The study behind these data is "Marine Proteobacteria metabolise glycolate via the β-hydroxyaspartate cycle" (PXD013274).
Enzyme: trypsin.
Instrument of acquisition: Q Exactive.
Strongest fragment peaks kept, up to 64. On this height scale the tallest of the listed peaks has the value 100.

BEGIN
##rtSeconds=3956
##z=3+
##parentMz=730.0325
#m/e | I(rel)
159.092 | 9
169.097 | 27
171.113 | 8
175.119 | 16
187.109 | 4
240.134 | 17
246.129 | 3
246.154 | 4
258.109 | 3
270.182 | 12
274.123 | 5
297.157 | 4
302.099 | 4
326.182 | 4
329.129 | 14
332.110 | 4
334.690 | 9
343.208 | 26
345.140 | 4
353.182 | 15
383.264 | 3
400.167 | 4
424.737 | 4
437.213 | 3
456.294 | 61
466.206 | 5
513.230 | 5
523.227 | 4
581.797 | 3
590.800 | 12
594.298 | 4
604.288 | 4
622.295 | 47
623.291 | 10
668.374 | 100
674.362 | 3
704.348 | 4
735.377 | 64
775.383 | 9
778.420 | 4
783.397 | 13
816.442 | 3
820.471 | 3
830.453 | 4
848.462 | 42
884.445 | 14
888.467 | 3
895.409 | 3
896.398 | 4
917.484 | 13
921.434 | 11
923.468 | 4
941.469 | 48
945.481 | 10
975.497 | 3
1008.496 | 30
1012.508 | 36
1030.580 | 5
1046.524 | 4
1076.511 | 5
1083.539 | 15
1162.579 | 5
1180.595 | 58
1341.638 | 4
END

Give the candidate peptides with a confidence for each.
GHGVDGVILC[Carbamidomethyl]PAAGTDPDLPAR (0.99)

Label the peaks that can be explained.
- 175.119: y1
- 246.154: y2
- 343.208: y3
- 456.294: y4
- 668.374: y6
- 334.690: y6(2+)
- 783.397: y7
- 884.445: y8
- 941.469: y9
- 1012.508: y10
- 1083.539: y11
- 1180.595: y12
- 590.800: y12(2+)
- 466.206: b5
- 523.227: b6
- 622.295: b7
- 735.377: b8
- 848.462: b9
- 424.737: b9(2+)
- 1008.496: b10
- 326.182: y3-NH3
- 923.468: y9-H2O
- 1162.579: y12-H2O
- 581.797: y12-H2O(2+)
- 775.383: y15-NH3(2+)
- 604.288: b7-H2O
- 830.453: b9-H2O
- 594.298: a7
- 820.471: a9
- 169.097: int PA
- 240.134: int PAA
- 246.129: int LC[Carbamidomethyl]-CO
- 270.182: int GVI
- 274.123: int LC[Carbamidomethyl]
- 297.157: int PAAG
- 329.129: int C[Carbamidomethyl]PA
- 345.140: int AGTD
- 383.264: int GVIL
- 400.167: int C[Carbamidomethyl]PAA
- 513.230: int PAAGTD

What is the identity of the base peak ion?
At m/z 668.374 the ion is y6, which denotes the last 6 residues (PDLPAR), charge 1+.

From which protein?
Transcriptional regulator, LacI family (Pden_5078, A1BC94), residues 117 to 138.